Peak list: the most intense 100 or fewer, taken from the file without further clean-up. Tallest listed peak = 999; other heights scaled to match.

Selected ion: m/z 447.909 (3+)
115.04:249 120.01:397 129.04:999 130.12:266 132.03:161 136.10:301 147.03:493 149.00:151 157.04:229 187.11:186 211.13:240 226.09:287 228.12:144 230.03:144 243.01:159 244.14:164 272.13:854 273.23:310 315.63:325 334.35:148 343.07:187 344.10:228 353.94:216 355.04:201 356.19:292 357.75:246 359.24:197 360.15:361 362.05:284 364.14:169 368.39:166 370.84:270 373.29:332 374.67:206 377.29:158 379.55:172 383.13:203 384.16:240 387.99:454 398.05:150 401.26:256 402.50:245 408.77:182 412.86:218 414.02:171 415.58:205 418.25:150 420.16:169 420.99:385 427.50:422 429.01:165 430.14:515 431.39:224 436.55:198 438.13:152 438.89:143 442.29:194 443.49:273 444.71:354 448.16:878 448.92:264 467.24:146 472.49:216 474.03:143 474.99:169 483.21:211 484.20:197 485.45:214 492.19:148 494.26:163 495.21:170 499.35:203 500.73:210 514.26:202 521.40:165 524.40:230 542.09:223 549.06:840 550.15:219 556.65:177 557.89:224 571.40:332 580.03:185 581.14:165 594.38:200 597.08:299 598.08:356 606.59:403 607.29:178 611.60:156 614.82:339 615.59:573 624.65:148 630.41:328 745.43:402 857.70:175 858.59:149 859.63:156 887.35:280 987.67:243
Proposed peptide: INQQLDTKQ(deam)PR
Estimated confidence: confident, 98%
Modified residues: deamidation on Q9 | Elemental formula: C56H96N18O20 | Share of listed intensity explained: 18% | Neutral mass: 1340.705 Da | Order not fixed by the main ion series: T7-K8, P10-R11
Peak labels: 272.13 y2, 401.26 y3, 630.41 y5, 315.63 y5^2+, 745.43 y6, 373.29 y6^2+, 430.14 y7^2+, 557.89 y9^2+, 614.82 y10^2+, 228.12 b2, 356.19 b3, 384.16 y3-NH3, 467.24 b4-NH3, 211.13 b2-NH3 or y5^3+

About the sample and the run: The sample originates from Homo sapiens. Sample details: material: neuron-derived exosomes from blood plasma; clinical group: Parkinson disease; extract: L1CAM immunocapture, S-trap tryptic digest. The sample was digested using trypsin. Data were collected with HCD fragmentation on Orbitrap Fusion. Fragment masses are of low resolution, good to about 0.5 m/z.